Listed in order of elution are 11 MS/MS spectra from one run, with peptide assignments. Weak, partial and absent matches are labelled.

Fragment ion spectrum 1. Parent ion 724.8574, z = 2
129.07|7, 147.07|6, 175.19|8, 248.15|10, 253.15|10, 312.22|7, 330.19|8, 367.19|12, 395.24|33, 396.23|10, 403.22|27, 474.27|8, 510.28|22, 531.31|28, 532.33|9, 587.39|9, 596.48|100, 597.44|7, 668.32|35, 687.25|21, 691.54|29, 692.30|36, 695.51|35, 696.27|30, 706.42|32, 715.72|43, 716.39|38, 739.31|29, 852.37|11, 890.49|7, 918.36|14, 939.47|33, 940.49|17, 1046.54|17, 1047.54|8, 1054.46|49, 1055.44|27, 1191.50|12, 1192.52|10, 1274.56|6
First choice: ASVHDSLAHGAPMR
Conf.: 0.99
Monoisotopic mass: 1447.6990 Da
Explained intensity: 72%
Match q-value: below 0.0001
Precursor neutral mass: 1447.700 Da
Peak labels: {"y1": 175.19, "a4": 367.19, "b4": 395.24, "b4+i": 396.23, "y3": 403.22, "y4": 474.27, "b5": 510.28, "y5": 531.31, "y5+i": 532.33, "y11-H2O²⁺": 587.39, "y11²⁺": 596.48, "y6": 668.32, "b7-H2O": 692.30, "precursor-H2O²⁺": 715.72, "y7": 739.31, "y8": 852.37, "a9": 890.49, "b9": 918.36, "y9": 939.47, "y9+i": 940.49, "b11": 1046.54, "b11+i": 1047.54, "y10": 1054.46, "y10+i": 1055.44, "y11": 1191.50, "y11+i": 1192.52, "b13": 1274.56}

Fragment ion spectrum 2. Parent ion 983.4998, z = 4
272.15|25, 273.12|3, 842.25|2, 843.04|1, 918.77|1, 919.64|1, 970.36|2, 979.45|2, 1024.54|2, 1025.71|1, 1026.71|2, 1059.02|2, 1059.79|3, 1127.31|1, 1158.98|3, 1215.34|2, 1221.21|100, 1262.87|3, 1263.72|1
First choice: MVARPTEAPAPGQTPPAAAASRPGSKPQWHKPSDADPR
Conf.: 0.60
Precursor neutral mass: 3929.970 Da
Peak labels: {"y2": 272.15, "y24³⁺": 842.25, "b10": 1024.54, "y24²⁺": 1262.87}

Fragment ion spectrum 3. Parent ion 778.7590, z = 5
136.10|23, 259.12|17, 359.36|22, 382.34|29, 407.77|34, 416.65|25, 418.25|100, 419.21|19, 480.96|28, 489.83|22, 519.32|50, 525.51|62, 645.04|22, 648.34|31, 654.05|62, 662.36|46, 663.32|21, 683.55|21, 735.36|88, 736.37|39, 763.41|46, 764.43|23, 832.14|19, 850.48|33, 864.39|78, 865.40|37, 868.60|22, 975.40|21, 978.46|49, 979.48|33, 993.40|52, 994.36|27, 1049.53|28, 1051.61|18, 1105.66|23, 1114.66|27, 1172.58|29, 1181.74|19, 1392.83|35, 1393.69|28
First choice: RVTFSATSQAQELQDPSQHSYYDSGLEESETPSSK
Conf.: 0.90
Monoisotopic mass: 3888.7562 Da
Explained intensity: 83%
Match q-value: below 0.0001
From protein: Protocadherin 1 (Pcdh1, F7BJK1)
Precursor neutral mass: 3888.759 Da
Peak labels: {"Y immonium": 136.10, "b7²⁺": 382.34, "y4": 418.25, "y4+i": 419.21, "b9²⁺": 489.83, "y5": 519.32, "b10²⁺": 525.51, "y6": 648.34, "b12²⁺": 654.05, "b6": 662.36, "b6+i": 663.32, "y13²⁺": 683.55, "y7": 735.36, "y7+i": 736.37, "b7": 763.41, "b7+i": 764.43, "b15²⁺": 832.14, "b8": 850.48, "y8": 864.39, "y8+i": 865.40, "y9-H2O": 975.40, "b9": 978.46, "b9+i": 979.48, "y9": 993.40, "y9+i": 994.36, "b10": 1049.53, "y20-H2O²⁺": 1105.66, "y20²⁺": 1114.66, "b21²⁺": 1181.74, "b25²⁺": 1392.83}

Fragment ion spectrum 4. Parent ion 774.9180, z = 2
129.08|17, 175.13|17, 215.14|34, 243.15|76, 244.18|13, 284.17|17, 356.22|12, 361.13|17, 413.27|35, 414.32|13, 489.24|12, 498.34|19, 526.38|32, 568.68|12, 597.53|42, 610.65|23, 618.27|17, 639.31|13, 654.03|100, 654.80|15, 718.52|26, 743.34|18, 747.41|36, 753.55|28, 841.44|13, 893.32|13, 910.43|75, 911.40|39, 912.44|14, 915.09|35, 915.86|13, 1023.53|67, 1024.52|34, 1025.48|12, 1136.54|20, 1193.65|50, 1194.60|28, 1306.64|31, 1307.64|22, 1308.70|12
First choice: IELGLLYEEKGER
Conf.: 0.99
Monoisotopic mass: 1547.8195 Da
Explained intensity: 80%
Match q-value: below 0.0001
From protein: Myotubularin-related protein 5 (Sbf1, Q6ZPE2)
Precursor neutral mass: 1547.821 Da
Peak labels: {"y1": 175.13, "a2": 215.14, "b2": 243.15, "b3": 356.22, "y3": 361.13, "b4": 413.27, "b4+i": 414.32, "y4": 489.24, "a5": 498.34, "b5": 526.38, "y9²⁺": 568.68, "y10²⁺": 597.53, "y5": 618.27, "b6": 639.31, "y11²⁺": 654.03, "y12²⁺": 718.52, "y6": 747.41, "y7-NH3": 893.32, "y7": 910.43, "y7+i": 911.40, "y8": 1023.53, "y8+i": 1024.52, "y9": 1136.54, "y10": 1193.65, "y10+i": 1194.60, "y11": 1306.64, "y11+i": 1307.64}

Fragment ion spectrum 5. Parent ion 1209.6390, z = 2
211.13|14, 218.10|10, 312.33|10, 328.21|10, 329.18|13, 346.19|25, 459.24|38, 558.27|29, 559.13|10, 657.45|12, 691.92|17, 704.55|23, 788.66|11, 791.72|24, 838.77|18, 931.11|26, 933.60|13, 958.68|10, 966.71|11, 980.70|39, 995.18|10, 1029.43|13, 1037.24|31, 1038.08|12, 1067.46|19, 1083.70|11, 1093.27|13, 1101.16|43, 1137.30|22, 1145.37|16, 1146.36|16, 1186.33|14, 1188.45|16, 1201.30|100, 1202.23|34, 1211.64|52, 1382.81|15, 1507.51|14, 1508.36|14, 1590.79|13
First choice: TALPNMDREAKEEYLVVIQAK
Conf.: 0.90
Monoisotopic mass: 2417.2624 Da
Explained intensity: 40%
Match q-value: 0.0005
From protein: Cadherin-8 (Cdh8, P97291)
Precursor neutral mass: 2417.263 Da
Peak labels: {"y2": 218.10, "y3-H2O": 328.21, "y3-NH3": 329.18, "y3": 346.19, "y4": 459.24, "y5": 558.27, "y5+i": 559.13, "y6": 657.45, "y14²⁺": 838.77, "b16²⁺": 931.11, "y8": 933.60, "b17²⁺": 980.70, "b18²⁺": 1037.24, "y18²⁺": 1067.46, "b19²⁺": 1101.16}

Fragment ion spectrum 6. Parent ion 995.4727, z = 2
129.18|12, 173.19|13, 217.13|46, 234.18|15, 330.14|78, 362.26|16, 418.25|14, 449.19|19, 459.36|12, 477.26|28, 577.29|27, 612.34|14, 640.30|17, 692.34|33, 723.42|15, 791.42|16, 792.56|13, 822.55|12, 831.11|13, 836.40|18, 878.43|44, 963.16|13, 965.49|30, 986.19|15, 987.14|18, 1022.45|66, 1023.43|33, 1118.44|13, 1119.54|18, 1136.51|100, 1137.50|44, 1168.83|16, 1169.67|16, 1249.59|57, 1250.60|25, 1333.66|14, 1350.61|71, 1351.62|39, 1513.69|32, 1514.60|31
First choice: SELFYTLNGSSVDSQQSK
Conf.: 0.99
Monoisotopic mass: 1988.9327 Da
Explained intensity: 88%
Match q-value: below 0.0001
From protein: Ubiquitin carboxyl-terminal hydrolase CYLD (Cyld, Q80TQ2)
Precursor neutral mass: 1988.931 Da
Peak labels: {"y1-H2O": 129.18, "b2": 217.13, "y2": 234.18, "b3": 330.14, "y3": 362.26, "a4": 449.19, "b4-H2O": 459.36, "b4": 477.26, "y5": 577.29, "a5": 612.34, "b5": 640.30, "y6": 692.34, "b6-H2O": 723.42, "y7": 791.42, "y15²⁺": 831.11, "b7-H2O": 836.40, "y8": 878.43, "y9": 965.49, "y10": 1022.45, "y10+i": 1023.43, "y11-H2O": 1118.44, "y11-NH3": 1119.54, "y11": 1136.51, "y11+i": 1137.50, "y12": 1249.59, "y12+i": 1250.60, "y13-NH3": 1333.66, "y13": 1350.61, "y13+i": 1351.62, "y14": 1513.69, "y14+i": 1514.60}

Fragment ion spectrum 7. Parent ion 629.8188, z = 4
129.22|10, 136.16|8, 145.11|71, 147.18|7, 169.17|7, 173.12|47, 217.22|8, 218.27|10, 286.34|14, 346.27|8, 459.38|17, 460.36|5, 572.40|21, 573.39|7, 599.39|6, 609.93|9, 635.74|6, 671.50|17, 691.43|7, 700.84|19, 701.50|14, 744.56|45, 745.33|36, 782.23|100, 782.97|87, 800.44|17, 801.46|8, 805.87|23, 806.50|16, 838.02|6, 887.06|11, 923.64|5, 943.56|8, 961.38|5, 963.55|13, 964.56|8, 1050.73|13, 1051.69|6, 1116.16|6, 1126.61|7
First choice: TALMNMDREAKEYYEVIIQAK
Conf.: 0.99
Monoisotopic mass: 2515.2451 Da
Explained intensity: 68%
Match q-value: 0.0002
From protein: Cadherin-20 (Cdh20, Q9Z0M3)
Precursor neutral mass: 2515.246 Da
Peak labels: {"y1-H2O": 129.22, "Y immonium": 136.16, "a2": 145.11, "y1": 147.18, "b2": 173.12, "y2": 218.27, "b3": 286.34, "y3": 346.27, "y4": 459.38, "y4+i": 460.36, "y5": 572.40, "y5+i": 573.39, "y6": 671.50, "y17³⁺": 700.84, "y18³⁺": 744.56, "y19³⁺": 782.23, "y7": 800.44, "y7+i": 801.46, "y20³⁺": 805.87, "b15²⁺": 923.64, "y8": 963.55, "y8+i": 964.56, "y17²⁺": 1050.73, "y18²⁺": 1116.16, "y9": 1126.61}

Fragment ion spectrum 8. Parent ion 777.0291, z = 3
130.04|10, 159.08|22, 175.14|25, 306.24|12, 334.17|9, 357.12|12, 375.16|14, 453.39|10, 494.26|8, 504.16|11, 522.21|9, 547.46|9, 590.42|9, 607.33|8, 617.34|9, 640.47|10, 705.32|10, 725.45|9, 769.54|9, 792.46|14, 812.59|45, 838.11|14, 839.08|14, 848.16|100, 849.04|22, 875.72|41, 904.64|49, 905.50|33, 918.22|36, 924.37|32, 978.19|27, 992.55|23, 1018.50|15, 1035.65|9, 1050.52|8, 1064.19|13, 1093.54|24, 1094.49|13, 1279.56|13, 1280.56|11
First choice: SNGDFLASSGLWTAESDTWKR selected as M+1
Conf.: 0.90
Monoisotopic mass: 2327.0818 Da
Explained intensity: 60%
Precursor neutral mass: 2328.065 Da (M+1 peak)
Peak labels: {"W immonium": 159.08, "y1": 175.14, "b4-NH3": 357.12, "b5-NH3": 504.16, "y9²⁺": 547.46, "y4": 590.42, "b6-NH3": 617.34, "y10²⁺": 640.47, "b7 or y5": 705.32, "y12²⁺": 725.45, "y6": 792.46, "y14²⁺ or b16²⁺": 812.59, "y15²⁺": 848.16, "y16²⁺": 904.64, "y17²⁺": 978.19, "y8": 992.55, "y18²⁺": 1035.65, "y19²⁺": 1064.19, "y9": 1093.54, "y9+i": 1094.49, "y10": 1279.56, "y10+i": 1280.56}

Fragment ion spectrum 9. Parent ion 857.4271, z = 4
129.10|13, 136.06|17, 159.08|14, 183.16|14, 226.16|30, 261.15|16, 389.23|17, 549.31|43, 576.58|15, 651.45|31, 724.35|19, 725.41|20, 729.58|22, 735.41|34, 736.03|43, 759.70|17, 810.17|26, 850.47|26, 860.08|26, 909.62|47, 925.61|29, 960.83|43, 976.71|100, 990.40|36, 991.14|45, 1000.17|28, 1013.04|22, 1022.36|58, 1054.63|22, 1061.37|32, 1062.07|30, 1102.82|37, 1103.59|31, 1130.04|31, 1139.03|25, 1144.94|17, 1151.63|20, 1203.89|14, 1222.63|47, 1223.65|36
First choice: KSVFYVGQLEAPQYVVSCDGAVHVWDPFTGK
Conf.: 0.90
Monoisotopic mass: 3425.6754 Da
Explained intensity: 41%
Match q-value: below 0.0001
From protein: WD repeat-containing protein 81 (Wdr81, Q5ND34)
Precursor neutral mass: 3425.679 Da
Peak labels: {"y1-H2O": 129.10, "Y immonium": 136.06, "W immonium": 159.08, "y5": 549.31, "b10²⁺": 576.58, "b6 or b13²⁺": 724.35, "y20³⁺": 736.03, "y21³⁺": 759.70, "y15²⁺": 810.17, "y7": 850.47, "y18²⁺": 990.40, "b18²⁺": 1000.17, "y19²⁺": 1054.63, "y20²⁺": 1102.82, "y21²⁺": 1139.03, "b10": 1151.63, "b11": 1222.63, "b11+i": 1223.65}

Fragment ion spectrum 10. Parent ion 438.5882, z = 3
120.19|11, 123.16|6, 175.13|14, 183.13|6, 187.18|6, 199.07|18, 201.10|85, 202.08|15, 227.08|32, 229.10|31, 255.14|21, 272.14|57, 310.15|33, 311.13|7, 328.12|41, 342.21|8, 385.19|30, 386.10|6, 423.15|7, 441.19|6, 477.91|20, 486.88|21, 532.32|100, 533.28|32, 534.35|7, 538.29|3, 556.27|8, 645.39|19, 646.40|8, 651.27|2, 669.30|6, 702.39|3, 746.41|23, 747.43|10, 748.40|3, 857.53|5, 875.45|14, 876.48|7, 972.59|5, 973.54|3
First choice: DIIPETLFIPR
Conf.: 0.99
Monoisotopic mass: 1312.7391 Da
Explained intensity: 73%
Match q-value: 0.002
From protein: Cadherin-10 (Cdh10, P70408)
Precursor neutral mass: 1312.743 Da
Peak labels: {"F immonium": 120.19, "y1": 175.13, "a2": 201.10, "b2": 229.10, "y2-NH3": 255.14, "y2": 272.14, "b3": 342.21, "y3": 385.19, "y3+i": 386.10, "y8-H2O²⁺": 477.91, "y8²⁺": 486.88, "y4": 532.32, "y4+i": 533.28, "y5": 645.39, "y5+i": 646.40, "b6-H2O": 651.27, "b6": 669.30, "y6": 746.41, "y6+i": 747.43, "y7-H2O": 857.53, "y7": 875.45, "y7+i": 876.48, "y8": 972.59, "y8+i": 973.54}

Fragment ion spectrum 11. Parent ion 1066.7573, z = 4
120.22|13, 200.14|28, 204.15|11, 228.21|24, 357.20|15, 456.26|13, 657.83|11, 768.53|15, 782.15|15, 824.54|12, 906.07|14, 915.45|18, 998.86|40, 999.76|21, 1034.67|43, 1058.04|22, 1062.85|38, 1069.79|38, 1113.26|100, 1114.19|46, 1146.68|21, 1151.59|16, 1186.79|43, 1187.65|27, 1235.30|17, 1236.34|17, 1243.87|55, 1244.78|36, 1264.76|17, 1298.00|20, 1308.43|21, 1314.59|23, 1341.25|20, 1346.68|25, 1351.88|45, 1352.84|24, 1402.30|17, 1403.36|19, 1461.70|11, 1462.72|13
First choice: NLEVLFHGMSADFTSENFSAAWYLIENHSTTSFEQLK
Conf.: 0.90
Monoisotopic mass: 4262.9895 Da
Explained intensity: 52%
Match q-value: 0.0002
Precursor neutral mass: 4263.000 Da
Peak labels: {"F immonium": 120.22, "a2": 200.14, "b2": 228.21, "b3": 357.20, "b4": 456.26, "b12²⁺": 657.83, "b14²⁺": 782.15, "y16²⁺": 998.86, "y18²⁺": 1069.79, "y19²⁺": 1113.26, "y20²⁺": 1186.79, "y21²⁺": 1243.87, "y22²⁺": 1308.43, "b12": 1314.59, "y35³⁺": 1346.68, "y23²⁺": 1351.88, "y24²⁺": 1402.30, "b13": 1461.70}

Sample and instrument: Sample organism: Mus musculus. Recorded for this sample: strain: Swiss; material: brain synaptic membrane fraction; time: postnatal day 15. Peptides were produced with trypsin as the protease. Note that the data were acquired on Orbitrap Fusion with HCD fragmentation. Expect fragment mass errors of up to 0.5 m/z.